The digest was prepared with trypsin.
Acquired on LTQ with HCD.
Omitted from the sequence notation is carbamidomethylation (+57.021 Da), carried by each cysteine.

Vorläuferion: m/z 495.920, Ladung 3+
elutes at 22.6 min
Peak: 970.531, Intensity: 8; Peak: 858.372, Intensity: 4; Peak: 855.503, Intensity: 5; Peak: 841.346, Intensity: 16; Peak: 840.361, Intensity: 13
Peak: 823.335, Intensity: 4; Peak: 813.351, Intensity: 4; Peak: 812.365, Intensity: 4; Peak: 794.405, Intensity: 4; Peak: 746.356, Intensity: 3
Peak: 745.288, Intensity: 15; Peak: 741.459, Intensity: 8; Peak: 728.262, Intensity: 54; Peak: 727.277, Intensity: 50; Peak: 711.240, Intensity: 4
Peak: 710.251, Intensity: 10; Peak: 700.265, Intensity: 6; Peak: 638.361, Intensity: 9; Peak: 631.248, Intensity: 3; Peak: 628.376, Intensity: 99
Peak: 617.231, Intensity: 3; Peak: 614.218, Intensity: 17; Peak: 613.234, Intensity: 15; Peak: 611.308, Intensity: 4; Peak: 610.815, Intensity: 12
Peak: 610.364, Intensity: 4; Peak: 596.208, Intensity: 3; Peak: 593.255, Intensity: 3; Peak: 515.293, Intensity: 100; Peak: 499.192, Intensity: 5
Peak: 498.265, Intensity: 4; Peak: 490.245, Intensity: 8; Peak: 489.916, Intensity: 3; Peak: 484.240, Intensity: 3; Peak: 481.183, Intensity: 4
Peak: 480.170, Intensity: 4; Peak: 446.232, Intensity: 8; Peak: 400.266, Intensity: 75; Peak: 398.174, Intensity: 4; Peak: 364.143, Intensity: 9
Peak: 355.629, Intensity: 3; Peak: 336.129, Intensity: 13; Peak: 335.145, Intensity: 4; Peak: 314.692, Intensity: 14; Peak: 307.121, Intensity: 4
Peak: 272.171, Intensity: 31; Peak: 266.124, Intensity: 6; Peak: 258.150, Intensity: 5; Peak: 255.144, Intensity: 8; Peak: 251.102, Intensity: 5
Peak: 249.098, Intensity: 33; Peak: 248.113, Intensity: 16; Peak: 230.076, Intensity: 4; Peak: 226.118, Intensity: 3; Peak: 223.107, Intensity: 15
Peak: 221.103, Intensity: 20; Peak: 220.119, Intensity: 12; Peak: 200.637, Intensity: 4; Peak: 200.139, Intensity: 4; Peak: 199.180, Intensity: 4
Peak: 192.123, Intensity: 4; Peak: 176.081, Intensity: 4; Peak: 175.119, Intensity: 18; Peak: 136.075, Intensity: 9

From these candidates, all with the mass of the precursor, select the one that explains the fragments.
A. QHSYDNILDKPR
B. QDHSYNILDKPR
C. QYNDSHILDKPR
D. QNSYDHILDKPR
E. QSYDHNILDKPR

Option A. Matched b and y ion counts: 16 for A, 13 for B, 11 for C, 11 for D and 13 for E.

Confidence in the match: 99%
Annotated peaks: y4 (515.293), y5 (628.376), y3 (400.266), b6-NH3 (728.262), b6-H2O (727.277), b2-NH3 (249.098), y2 (272.171), y1 (175.119), b5-NH3 (614.218), b2-H2O (248.113), b7-NH3 (841.346), b5-H2O (613.234), b6 (745.288), internal SY-CO (223.107), y5++ (314.692), b7-H2O (840.361), b3-NH3 (336.129), y10++ (610.815), Imm-Y (136.075), b6-H2O++ (364.143), y6 (741.459), parent-NH3+++ (490.245), y2-NH3 (255.144), y8 (970.531), b2 (266.124), y7 (855.503), b4-NH3 (499.192), y4++ (258.150), internal SY (251.102), b3-H2O (335.145), y3++ (200.637), b7 (858.372), y4-NH3 (498.265), b5-H2O++ (307.121), y3-NH3++ (192.123), internal SYDN (480.170), internal DN (230.076), y5-H2O (610.364), b5 (631.248), parent-H2O+++ (489.916)